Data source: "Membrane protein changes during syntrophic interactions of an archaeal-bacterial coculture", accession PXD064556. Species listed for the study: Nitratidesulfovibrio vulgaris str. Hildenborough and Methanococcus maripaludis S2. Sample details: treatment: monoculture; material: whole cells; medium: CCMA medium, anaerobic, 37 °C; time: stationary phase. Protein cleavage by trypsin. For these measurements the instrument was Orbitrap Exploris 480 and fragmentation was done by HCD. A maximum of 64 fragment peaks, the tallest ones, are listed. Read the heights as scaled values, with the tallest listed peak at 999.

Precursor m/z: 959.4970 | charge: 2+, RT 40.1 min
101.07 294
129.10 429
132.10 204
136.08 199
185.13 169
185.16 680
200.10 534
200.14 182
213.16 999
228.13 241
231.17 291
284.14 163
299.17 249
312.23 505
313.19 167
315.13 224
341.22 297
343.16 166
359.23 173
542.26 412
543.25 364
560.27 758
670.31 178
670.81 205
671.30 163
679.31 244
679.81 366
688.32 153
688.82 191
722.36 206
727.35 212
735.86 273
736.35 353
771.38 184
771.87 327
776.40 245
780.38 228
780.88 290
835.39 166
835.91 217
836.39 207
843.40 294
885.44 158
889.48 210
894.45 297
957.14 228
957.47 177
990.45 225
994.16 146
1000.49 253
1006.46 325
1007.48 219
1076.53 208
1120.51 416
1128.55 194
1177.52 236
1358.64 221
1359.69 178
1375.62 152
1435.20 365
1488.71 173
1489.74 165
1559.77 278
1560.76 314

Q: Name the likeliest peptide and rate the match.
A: KSENTPWYNGPTLAQVI
Match probability: 99%
Alternatives: none found

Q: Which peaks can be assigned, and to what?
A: immonium Q = 101.07; y1 = 132.10; immonium Y = 136.08; y2-H2O = 213.16; y2 = 231.17; internal AQV = 299.17; internal LAQ = 313.19; y3-H2O = 341.22; y3 = 359.23; b5-H2O = 542.26; b5-NH3 = 543.25; b5 = 560.27; b12-H2O 2+ = 679.31; b12-NH3 2+ = 679.81; b12 2+ = 688.32; b12 2+ iso1 = 688.82; b13-H2O 2+ = 735.86; b13-NH3 2+ = 736.35; b14-H2O 2+ = 771.38; b14-NH3 2+ = 771.87; b14 2+ = 780.38; b14 2+ iso1 = 780.88; b15-H2O 2+ = 835.39; b15-NH3 2+ = 835.91; b7 = 843.40; b16-NH3 2+ = 885.44; b8 = 1006.46; b9 = 1120.51; b10 = 1177.52; b12 = 1375.62; b13 = 1488.71; b14 = 1559.77; b14 iso1 = 1560.76